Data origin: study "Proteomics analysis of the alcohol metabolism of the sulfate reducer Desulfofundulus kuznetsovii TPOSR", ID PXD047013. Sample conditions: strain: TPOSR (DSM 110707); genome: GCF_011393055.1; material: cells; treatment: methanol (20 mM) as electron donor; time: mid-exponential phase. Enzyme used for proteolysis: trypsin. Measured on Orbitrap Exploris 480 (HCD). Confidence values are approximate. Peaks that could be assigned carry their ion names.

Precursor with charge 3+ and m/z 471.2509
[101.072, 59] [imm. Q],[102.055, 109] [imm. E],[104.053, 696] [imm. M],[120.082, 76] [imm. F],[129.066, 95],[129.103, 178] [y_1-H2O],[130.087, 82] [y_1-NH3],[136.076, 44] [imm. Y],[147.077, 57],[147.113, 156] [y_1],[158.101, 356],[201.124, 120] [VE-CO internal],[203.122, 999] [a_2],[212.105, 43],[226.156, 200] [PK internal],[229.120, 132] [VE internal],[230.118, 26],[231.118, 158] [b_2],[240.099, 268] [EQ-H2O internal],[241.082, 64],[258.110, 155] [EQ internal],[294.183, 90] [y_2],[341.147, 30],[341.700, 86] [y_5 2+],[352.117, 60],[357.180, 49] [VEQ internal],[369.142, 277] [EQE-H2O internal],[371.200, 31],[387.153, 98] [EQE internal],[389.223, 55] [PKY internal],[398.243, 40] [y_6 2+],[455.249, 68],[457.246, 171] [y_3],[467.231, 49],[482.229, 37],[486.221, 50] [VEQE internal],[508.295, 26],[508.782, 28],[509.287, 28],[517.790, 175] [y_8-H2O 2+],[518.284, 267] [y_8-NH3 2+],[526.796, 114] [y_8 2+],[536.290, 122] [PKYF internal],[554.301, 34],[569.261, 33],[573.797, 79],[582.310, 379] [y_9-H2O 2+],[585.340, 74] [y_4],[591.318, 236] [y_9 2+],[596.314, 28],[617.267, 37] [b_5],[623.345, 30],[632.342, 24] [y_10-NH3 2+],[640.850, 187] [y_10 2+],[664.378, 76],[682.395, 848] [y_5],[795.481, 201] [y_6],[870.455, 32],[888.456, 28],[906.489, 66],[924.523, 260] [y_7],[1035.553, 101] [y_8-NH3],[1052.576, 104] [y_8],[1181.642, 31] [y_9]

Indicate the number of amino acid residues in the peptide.
The peptide has 11 residues.

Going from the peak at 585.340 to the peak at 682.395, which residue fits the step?
With a residue mass of 97.053, proline (P) matches the gap of 97.055.

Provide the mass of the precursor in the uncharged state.
1410.731 Da, found by subtracting 1.00728 from the m/z and multiplying the difference by 3.

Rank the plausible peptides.
MVEQELPKYFK
Conf.: 99%

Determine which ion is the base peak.
Peak at m/z 203.122, assigned a_2: the first 2 residues (MV), charge 1+, minus CO.

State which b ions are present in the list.
b2 and b5.

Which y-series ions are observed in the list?
y1, y2, y3, y4, y5, y6, y7, y8, y9 and y10.

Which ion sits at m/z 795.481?
At m/z 795.481 the ion is y_6, which denotes the last 6 residues (LPKYFK), charge 1+.